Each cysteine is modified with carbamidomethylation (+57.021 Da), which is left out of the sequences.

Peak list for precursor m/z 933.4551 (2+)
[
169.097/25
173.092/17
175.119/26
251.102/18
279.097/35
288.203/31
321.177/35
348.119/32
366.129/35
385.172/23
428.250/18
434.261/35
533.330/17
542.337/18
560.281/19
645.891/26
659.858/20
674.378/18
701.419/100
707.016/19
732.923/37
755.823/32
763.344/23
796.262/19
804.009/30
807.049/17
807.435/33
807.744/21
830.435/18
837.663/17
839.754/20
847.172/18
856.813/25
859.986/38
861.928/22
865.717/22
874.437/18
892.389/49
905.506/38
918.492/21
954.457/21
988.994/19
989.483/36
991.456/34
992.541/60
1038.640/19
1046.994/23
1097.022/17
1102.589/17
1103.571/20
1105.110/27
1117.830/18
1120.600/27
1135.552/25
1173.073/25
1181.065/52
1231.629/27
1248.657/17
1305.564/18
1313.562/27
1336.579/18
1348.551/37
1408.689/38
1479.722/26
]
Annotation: 321.177 y3, 434.261 y4, 533.330 y5, 701.419 y7, 905.506 y9, 992.541 y10, 1102.589 y11-H2O, 1103.571 y11-NH3, 1120.600 y11, 1231.629 y12-NH3, 1248.657 y12, 1408.689 y13, 1479.722 y14
Candidate peptides:
1. EGLSACQQSGFPAVLSSK - 99%
Modifications: only the fixed ones | Error: -1.7 ppm | Intensity explained: 26% | Bonds covered: 10 of 17 | Source protein: Cell division cycle-associated protein 2 (CDCA2, Q69YH5) | Protein's organism: Homo sapiens | Residues whose order the peaks leave open: E1-S4, G10-F11, P12-A13, S16-K18

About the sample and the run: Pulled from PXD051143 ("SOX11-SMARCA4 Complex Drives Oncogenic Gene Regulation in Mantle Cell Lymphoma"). The sample was taken from Homo sapiens. Sample conditions: strain: JVM2; material: nuclear protein extract; genotype: BioID2-SOX11 fusion; treatment: doxycycline 0.1 ug/mL and biotin 50 uM; time: 24 h; extract: streptavidin pull-down of biotinylated proteins. Enzyme used for proteolysis: trypsin. Precursors were fragmented using HCD; instrument: Orbitrap Fusion Lumos.